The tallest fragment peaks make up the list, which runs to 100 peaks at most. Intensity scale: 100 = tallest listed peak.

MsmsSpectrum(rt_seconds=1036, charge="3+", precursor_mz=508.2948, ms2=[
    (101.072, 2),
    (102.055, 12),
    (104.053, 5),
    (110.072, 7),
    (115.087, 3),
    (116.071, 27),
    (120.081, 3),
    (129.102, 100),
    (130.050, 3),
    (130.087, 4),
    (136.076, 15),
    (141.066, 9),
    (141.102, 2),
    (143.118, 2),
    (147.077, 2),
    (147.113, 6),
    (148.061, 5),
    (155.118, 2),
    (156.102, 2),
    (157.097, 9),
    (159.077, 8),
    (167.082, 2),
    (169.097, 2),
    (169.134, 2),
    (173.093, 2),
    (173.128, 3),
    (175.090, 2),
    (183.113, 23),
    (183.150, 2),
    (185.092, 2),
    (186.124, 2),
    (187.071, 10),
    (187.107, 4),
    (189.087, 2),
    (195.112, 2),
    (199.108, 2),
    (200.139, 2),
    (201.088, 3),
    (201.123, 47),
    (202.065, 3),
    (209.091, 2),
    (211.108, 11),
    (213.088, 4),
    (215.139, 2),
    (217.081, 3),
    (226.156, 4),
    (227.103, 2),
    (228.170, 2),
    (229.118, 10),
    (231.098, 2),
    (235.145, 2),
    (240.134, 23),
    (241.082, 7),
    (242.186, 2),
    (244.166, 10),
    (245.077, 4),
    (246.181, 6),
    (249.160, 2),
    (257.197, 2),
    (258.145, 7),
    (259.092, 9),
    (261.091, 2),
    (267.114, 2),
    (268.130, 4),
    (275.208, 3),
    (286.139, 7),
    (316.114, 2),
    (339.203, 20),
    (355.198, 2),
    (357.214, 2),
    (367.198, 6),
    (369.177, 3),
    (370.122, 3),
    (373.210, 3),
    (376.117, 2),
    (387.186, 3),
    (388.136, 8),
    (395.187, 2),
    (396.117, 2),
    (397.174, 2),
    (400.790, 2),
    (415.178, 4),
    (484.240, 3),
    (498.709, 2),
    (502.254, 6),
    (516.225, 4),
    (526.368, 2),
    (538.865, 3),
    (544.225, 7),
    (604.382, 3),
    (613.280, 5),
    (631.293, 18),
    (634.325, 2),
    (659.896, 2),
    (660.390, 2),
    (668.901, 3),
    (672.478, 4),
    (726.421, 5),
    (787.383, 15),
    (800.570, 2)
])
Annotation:
| m/z | ion |
|---|---|
| 102.055 | immonium E |
| 104.053 | immonium M |
| 129.102 | y1-H2O |
| 130.087 | y1-NH3 |
| 136.076 | immonium Y |
| 147.113 | y1 |
| 159.077 | a2 |
| 187.071 | b2 |
| 257.197 | y2-H2O |
| 275.208 | y2 |
| 316.114 | b3 |
| 400.790 | y7²⁺ |
| 538.865 | y9²⁺ |
| 604.382 | y10²⁺ |
| 659.896 | y11-H2O²⁺ |
| 660.390 | y11-NH3²⁺ |
| 668.901 | y11²⁺ |
| 672.478 | y6 |
| 726.421 | y12²⁺ |
| 800.570 | y7 |
Match: ADEMYLKGKLVKK
Probability: 0.90
Modified residues: none
Formula: C69H119N17O19S
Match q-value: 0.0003

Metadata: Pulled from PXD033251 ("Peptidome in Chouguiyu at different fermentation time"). The sample analysed here came from Siniperca chuatsi. Conditions of this sample: material: fermented fish (Chouguiyu); treatment: spontaneous fermentation; time: 8 days fermentation; extract: peptide extract (0.01 M HCl, ethanol deproteinised). No protease was used to prepare these peptides. For these measurements the instrument was Q Exactive HF and fragmentation was done by HCD.